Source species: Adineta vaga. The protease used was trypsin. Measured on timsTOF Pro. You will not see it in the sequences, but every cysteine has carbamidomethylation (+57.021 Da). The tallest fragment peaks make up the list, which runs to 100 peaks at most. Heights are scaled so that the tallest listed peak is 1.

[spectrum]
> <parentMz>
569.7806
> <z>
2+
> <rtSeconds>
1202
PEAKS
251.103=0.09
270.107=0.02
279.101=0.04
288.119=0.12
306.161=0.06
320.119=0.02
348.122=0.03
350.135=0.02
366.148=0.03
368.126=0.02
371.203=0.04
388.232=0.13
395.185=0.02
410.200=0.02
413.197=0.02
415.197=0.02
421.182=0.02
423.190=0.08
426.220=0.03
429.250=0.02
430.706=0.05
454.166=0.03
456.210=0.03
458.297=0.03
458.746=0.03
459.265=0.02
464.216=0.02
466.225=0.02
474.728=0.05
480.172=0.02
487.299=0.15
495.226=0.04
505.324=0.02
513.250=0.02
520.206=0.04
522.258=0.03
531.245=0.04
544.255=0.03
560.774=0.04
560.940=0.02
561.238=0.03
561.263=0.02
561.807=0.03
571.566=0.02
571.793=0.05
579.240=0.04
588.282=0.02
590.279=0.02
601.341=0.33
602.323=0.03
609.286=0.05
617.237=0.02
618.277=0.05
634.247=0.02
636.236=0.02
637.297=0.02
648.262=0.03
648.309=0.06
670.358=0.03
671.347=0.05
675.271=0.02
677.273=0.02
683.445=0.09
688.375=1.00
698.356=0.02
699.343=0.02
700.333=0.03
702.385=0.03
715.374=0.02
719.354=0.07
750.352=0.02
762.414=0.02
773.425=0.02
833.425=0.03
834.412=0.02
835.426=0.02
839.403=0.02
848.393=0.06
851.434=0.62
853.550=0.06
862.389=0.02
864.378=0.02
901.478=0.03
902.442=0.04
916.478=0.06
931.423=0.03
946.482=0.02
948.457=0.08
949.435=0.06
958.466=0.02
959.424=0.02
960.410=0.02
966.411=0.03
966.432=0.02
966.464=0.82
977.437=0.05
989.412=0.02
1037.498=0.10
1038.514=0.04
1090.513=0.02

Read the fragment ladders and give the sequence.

The precursor is at m/z 569.7806, its charge is 2+, and its neutral mass is 1137.547 Da.

The y ions, taken from the C-terminus, build up from water plus a proton (19.018):
y ion 388.232: +369.214 = an unassigned stretch
y ion 487.299: +99.067 = V
y ion 601.341: +114.042 = N
y ion 688.375: +87.034 = S
y ion 851.434: +163.059 = Y
y ion 966.464: +115.030 = D
y ion 1037.498: +71.034 = A
MH+ exceeds the last y ion by 101.06, corresponding to T

Result: TADYSNV[369.214], incomplete where a mass is shown.

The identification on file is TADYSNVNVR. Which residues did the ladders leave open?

- NVR: calculated 369.212, observed 369.214
The whole peptide comes to 1137.541 Da, against 1137.547 measured.

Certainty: confident, 99%
Peak annotations:
y3 388.232
y4 487.299
y5 601.341
y6 688.375
y7 851.434
y7++ 426.220
y8 966.464
y9 1037.498
b3 288.119
y3-NH3 371.203
y6-H2O 670.358
y6-NH3 671.347
y7-H2O 833.425
y7-NH3 834.412
y8-H2O 948.457
y8-NH3 949.435
y8-H2O++ 474.728
b3-H2O 270.107
b5-H2O 520.206
b6-H2O 634.247
p-H2O++ 560.774
p-NH3++ 561.263
internal YS 251.103
internal ADY 350.135
internal YSNV 464.216
internal DYSN 480.172